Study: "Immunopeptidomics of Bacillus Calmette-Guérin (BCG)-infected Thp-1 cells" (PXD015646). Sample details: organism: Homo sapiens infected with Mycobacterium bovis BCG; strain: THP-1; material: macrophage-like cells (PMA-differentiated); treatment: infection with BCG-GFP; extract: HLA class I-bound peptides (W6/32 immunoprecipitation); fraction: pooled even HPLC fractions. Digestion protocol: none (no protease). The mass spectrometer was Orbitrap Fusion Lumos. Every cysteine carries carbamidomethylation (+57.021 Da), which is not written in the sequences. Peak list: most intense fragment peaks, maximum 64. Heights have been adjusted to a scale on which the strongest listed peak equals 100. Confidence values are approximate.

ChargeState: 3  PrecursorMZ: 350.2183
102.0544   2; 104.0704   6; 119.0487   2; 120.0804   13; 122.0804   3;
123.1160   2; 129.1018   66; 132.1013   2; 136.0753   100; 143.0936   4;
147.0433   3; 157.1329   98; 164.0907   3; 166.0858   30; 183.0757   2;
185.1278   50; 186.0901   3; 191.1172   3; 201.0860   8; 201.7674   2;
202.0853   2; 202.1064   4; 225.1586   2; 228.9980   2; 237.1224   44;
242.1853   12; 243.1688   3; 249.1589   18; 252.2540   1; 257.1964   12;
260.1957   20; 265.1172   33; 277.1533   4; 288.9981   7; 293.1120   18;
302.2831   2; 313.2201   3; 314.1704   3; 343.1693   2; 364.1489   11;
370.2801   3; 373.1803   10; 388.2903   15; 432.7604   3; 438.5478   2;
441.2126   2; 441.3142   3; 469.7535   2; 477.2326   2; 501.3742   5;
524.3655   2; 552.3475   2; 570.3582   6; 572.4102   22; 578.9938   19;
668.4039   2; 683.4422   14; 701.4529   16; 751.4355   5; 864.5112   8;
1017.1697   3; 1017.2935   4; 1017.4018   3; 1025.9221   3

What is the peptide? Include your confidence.
ALYEALKKL, probability 99%

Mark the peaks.
y1 132.1013; y2 260.1957; y3 388.2903; y4 501.3742; y5 572.4102; y6 701.4529; y7 864.5112; y7++ 432.7604; b2 185.1278; b4 477.2326; y2-H2O 242.1853; y2-NH3 243.1688; y3-H2O 370.2801; y6-H2O 683.4422; a2 157.1329; EA-H2O internal 183.0757; EA internal 201.0860; LY-CO internal 249.1589; KK internal 257.1964; YE-CO internal 265.1172; LY internal 277.1533; YE internal 293.1120; ALK internal 313.2201; EAL internal 314.1704; YEA internal 364.1489; ALKK internal 441.3142; E immonium 102.0544; Y immonium 136.0753

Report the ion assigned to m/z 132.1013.
Ion y1 is the peak at m/z 132.1013: the last residue (L), charge 1+.

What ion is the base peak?
It is Y immonium at m/z 136.0753: the immonium ion of tyrosine.

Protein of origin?
Apolipoprotein L3 (APOL3, O95236, Homo sapiens), residues 122 to 130.